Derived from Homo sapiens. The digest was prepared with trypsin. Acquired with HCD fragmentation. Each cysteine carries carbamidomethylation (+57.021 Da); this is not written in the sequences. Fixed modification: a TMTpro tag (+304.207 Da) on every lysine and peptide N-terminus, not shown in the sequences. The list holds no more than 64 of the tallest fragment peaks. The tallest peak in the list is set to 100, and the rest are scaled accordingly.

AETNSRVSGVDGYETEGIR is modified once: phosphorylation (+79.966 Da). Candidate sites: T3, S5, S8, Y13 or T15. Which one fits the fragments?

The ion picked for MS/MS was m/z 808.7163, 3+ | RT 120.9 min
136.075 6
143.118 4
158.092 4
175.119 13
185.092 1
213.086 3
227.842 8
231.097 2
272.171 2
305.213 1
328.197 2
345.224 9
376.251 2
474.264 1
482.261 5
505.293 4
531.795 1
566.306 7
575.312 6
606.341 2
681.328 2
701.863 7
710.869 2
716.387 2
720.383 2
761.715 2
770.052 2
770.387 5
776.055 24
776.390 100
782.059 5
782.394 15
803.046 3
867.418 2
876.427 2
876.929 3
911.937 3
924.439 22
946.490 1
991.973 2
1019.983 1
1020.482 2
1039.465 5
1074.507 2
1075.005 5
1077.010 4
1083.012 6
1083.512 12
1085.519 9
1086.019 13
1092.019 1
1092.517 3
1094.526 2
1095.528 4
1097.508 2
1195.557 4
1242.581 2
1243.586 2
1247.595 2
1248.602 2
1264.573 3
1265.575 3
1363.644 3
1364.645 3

So it is S8: AETNSRVS[Phospho]GVDGYETEGIR. S8 accounts for b6^2 at 482.261 and b7^2 at 531.795, which S5 cannot do. Ion(s) b6^2 at 482.261, b3 at 606.341 and b4 at 720.383: match for S8, no match for T3. It is S8, and not Y13, that fits y8 at 924.439, y9 at 1039.465 and y11 at 1195.557.

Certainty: 99%
Peak annotations: [(136.075, "imm. Y"), (158.092, "y1-NH3"), (175.119, "y1"), (305.213, "whole tag"), (328.197, "y3-NH3"), (345.224, "y3"), (376.251, "b1"), (474.264, "y4"), (482.261, "b6^2"), (505.293, "b2"), (531.795, "b7^2"), (566.306, "b8-H3PO4^2"), (575.312, "y5"), (606.341, "b3"), (701.863, "b11-H3PO4^2"), (720.383, "b4"), (776.055, "parent-H3PO4^3"), (803.046, "parent-NH3^3"), (867.418, "y7"), (876.427, "b14-H3PO4^2"), (876.929, "b14-H3PO4^2 iso1"), (924.439, "y8"), (946.490, "b6-NH3"), (1019.983, "b17-H3PO4^2"), (1020.482, "b17-H3PO4^2 iso1"), (1039.465, "y9"), (1195.557, "y11"), (1264.573, "y12-H3PO4"), (1265.575, "y12-H3PO4 iso1"), (1363.644, "y13-H3PO4"), (1364.645, "y13-H3PO4 iso1")]